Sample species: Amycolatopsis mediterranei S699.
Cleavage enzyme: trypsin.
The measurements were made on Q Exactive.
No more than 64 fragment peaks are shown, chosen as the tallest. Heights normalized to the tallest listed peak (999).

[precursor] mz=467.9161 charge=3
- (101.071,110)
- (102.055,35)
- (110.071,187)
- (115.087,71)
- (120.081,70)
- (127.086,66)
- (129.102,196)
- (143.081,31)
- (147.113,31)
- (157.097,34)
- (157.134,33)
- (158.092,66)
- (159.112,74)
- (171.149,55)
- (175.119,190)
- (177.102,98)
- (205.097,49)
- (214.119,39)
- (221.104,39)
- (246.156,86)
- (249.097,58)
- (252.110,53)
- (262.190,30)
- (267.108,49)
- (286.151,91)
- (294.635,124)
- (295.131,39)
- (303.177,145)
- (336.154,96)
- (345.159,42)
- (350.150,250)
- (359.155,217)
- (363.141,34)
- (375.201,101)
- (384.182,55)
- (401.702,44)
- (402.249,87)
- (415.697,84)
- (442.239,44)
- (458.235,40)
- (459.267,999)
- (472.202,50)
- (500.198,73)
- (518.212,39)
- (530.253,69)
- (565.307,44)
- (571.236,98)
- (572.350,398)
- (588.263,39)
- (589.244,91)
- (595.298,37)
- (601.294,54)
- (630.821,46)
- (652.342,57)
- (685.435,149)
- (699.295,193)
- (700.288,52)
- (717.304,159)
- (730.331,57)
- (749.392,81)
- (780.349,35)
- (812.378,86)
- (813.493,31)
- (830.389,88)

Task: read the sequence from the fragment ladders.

Precursor at m/z 467.9161 and 3+, hence neutral mass 1400.726 Da.

The y ladder begins at 19.018 (water plus a proton) and is read from the C-terminus:
y1 175.119: +156.101 = R
y2 246.156: +71.037 = A
y3 303.177: +57.021 = G
y4 402.249: +99.072 = V
y5 459.267: +57.018 = G
y6 572.350: +113.083 = L/I
y7 685.435: +113.085 = L/I
y8 813.493: +128.058 = Q
What is left from the last y ion to MH+: 588.24 = unidentified residues

b ladder, read from the N-terminal end, beginning with a proton (1.007):
b2 267.108: +266.101 = perhaps E + H (order unknown)
b4 518.212: +251.104 = perhaps H + N (order unknown)
b5 589.244: +71.032 = A
b6 717.304: +128.060 = Q
b7 830.389: +113.085 = L/I

These steps get as far as <266.101><251.104>AQLLGVGAR, leaving the gaps open. Any L could be I.

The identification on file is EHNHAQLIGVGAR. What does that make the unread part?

266.101 = EH (calculated 266.102)
251.104 = NH (calculated 251.102)
Its calculated mass is 1400.727 Da, and the precursor gives 1400.726.

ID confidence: high
Peak labels: 175.119: y1, 246.156: y2, 303.177: y3, 402.249: y4, 459.267: y5, 572.350: y6, 685.435: y7, 813.493: y8, 267.108: b2, 518.212: b4, 589.244: b5, 717.304: b6, 359.155: b6++, 830.389: b7, 415.697: b7++, 158.092: y1-NH3, 286.151: y3-NH3, 442.239: y5-NH3, 249.097: b2-H2O, 363.141: b3-H2O, 500.198: b4-H2O, 571.236: b5-H2O, 699.295: b6-H2O, 350.150: b6-H2O++, 812.378: b7-H2O, 102.055: a1, 129.102: int. GV-CO, 157.097: int. GV, 214.119: int. GVG, 252.110: int. HN, 101.071: immonium Q, 110.071: immonium H